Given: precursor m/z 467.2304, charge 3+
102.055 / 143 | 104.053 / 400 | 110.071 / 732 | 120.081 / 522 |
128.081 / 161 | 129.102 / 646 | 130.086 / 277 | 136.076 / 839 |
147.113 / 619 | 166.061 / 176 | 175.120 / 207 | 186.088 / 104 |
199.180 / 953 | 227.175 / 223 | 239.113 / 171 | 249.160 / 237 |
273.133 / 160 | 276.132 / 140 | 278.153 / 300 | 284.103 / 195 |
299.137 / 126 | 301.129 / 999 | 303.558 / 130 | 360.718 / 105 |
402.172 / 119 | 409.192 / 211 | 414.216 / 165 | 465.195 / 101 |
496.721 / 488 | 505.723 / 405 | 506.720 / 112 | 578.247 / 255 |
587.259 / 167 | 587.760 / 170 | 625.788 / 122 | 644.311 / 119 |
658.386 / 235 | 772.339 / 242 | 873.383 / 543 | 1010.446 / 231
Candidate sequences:
* IIYHTSFEMMK [0.99]
Modified residues: none | Formula: C64H98N14O17S2 | Calculated mass: 1398.6676 Da | Bonds covered: 7 of 10 | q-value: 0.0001 | Taxon: Bos taurus | Observed mass: 1398.669 Da | Stretches of unproven order: S6-E8
Explained peaks:
147.113	y1
278.153	y2
409.192	y3
772.339	y6
873.383	y7
1010.446	y8
505.723	y8(2+)
587.259	y9(2+)
227.175	b2
129.102	y1-H2O
130.086	y1-NH3
496.721	y8-H2O(2+)
578.247	y9-H2O(2+)
199.180	a2
239.113	internal HT
273.133	internal YH-CO
301.129	internal YH
414.216	internal IYH
465.195	internal TSFE
102.055	immonium E
104.053	immonium M
110.071	immonium H
120.081	immonium F
136.076	immonium Y
587.760	y9(2+) M+1

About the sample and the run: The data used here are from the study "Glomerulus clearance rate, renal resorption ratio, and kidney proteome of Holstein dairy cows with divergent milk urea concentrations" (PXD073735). In terms of species, the sample is from Bos taurus. Conditions of this sample: strain: German Holstein; material: kidney cortex and medulla; medium: total mixed ration, 15% crude protein. Proteins were subjected to digestion with trypsin. Instrument for these spectra: Q Exactive HF.